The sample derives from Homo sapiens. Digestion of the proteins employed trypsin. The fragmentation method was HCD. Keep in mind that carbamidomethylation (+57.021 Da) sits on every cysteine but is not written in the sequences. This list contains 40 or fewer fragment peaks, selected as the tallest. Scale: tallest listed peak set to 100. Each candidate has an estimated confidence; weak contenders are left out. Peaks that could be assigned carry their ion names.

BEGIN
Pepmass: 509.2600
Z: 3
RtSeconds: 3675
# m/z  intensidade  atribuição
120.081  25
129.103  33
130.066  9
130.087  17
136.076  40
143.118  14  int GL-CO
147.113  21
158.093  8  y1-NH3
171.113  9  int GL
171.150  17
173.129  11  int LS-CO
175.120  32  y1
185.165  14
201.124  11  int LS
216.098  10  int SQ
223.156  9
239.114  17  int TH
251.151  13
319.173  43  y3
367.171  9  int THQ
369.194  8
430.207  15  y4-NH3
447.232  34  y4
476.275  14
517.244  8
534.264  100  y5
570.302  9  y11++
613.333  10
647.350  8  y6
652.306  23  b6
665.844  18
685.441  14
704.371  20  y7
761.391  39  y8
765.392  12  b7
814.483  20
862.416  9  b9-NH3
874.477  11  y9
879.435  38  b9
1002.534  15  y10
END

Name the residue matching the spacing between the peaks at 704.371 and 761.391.
Delta = 57.020; match: glycine (G) (residue mass 57.021).

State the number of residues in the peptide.
15 amino acid residues.

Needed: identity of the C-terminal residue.
R (arginine).

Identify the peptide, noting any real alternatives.
N(deam)GLTHQLGGLSQGSR [confident, 99%]